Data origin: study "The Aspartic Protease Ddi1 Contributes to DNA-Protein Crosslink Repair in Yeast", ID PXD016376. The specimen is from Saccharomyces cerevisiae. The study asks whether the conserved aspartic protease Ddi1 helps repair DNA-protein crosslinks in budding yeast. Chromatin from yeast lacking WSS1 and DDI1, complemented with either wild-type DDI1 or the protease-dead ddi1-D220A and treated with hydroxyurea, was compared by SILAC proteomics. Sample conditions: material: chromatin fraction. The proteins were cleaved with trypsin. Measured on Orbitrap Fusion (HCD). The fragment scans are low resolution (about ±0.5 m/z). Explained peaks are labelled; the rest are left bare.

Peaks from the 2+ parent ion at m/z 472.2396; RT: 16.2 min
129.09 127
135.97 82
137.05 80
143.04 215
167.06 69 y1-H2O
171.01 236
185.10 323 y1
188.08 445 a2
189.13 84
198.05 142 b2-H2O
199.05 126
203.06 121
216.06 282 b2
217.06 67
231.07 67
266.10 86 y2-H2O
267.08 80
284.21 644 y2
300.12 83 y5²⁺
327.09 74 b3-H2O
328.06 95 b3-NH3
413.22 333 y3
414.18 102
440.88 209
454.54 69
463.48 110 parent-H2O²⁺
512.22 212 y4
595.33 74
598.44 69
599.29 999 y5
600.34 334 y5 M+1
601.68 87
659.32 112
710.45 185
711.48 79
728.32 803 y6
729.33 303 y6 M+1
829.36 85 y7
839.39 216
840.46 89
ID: NTESVEVR(+10), 0.99
Chemical formula: C31[13C]6H64N8[15N]4O16
Share of listed intensity explained: 68%
Bonds covered: 7 of 7
Neutral mass: 942.465 Da